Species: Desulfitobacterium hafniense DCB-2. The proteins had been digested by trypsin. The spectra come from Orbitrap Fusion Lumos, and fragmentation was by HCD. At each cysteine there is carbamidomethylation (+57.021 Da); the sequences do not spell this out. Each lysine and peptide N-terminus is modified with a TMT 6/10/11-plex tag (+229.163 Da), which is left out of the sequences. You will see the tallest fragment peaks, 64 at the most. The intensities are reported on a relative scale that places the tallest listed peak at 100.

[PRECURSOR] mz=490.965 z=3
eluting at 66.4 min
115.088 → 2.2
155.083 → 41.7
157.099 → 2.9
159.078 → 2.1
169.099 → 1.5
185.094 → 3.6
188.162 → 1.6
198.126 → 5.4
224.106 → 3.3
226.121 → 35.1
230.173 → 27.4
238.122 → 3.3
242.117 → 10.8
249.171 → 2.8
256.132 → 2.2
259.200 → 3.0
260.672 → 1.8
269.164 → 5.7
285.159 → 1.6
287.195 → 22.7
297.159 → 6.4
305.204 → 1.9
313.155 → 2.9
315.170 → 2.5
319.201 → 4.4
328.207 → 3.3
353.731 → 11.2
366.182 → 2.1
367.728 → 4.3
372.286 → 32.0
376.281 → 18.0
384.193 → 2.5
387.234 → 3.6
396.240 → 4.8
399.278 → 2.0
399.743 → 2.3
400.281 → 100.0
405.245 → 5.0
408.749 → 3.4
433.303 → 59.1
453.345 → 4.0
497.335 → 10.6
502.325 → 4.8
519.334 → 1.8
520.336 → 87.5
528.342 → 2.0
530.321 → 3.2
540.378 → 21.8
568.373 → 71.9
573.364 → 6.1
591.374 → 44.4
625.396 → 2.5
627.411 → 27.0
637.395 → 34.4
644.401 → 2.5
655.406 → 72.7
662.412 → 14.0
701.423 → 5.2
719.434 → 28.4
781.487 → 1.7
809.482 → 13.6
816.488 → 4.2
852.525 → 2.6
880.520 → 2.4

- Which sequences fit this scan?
  GLPASPGAASGK
ID confidence: 0.99
Runners-up: none in contention

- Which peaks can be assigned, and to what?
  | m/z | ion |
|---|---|
| 400.281 | b2 |
| 520.336 | y3 |
| 655.406 | b5 |
| 568.373 | b4 |
| 433.303 | y2 |
| 591.374 | y4 |
| 155.083 | internal-PG |
| 226.121 | internal-PGA |
| 637.395 | b5-H2O |
| 372.286 | a2 |
| 719.434 | y6 |
| 230.173 | intact tag |
| 627.411 | a5 |
| 287.195 | b1 |
| 540.378 | a4 |
| 376.281 | y1 |
| 662.412 | y5 |
| 809.482 | b7 |
| 242.117 | internal-SPG |
| 497.335 | b3 |
| 297.159 | internal-PGAA |
| 573.364 | y4-H2O |
| 701.423 | y6-H2O |
| 502.325 | y3-H2O |
| 816.488 | y7 |
| 185.094 | internal-SP |
| 408.749 | y7^2+ |
| 224.106 | internal-SPG-H2O |
| 238.122 | internal-PAS-H2O |
| 259.200 | a1 |
| 157.099 | internal-SP-CO |
| 313.155 | internal-ASPG |
| 852.525 | a8 |
| 644.401 | y5-H2O |
| 384.193 | internal-PGAAS |
| 880.520 | b8 |
| 399.743 | y7-H2O^2+ |
| 256.132 | internal-PAS |
| 159.078 | internal-AS |
| 260.672 | y3^2+ |
| 781.487 | a7 |
| 169.099 | internal-PA |

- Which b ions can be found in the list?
  b1, b2, b3, b4, b5, b7 and b8.

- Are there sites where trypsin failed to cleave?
  There are none.